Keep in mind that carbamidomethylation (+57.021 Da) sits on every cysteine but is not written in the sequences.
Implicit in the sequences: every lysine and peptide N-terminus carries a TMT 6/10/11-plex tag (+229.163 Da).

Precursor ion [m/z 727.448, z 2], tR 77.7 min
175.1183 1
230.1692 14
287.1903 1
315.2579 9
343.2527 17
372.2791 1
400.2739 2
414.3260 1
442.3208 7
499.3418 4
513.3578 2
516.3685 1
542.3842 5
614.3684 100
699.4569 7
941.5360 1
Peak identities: 175.1183 is y1+ +R, 941.5360 is y8+, 287.1903 is b1+ +G, 400.2739 is b2+ +I, 513.3578 is b3+ +I, 372.2791 is a2+, 230.1692 is whole tag
Ranked matches:
  GIIPLENLSIR (prob. 90%)
Calculated mass: 1452.8867 Da
Matched intensity: 14%

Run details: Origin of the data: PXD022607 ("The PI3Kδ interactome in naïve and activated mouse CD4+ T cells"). The sample under study is from Mus musculus. Conditions of this sample: material: CD4+ T cell blasts; extract: streptavidin affinity purification; mixed: p110δ-AviTag vs control pull-down, unstimulated vs TCR-stimulated. Proteins were cut into peptides with trypsin. MS2 spectra: HCD, acquired on Q Exactive Plus.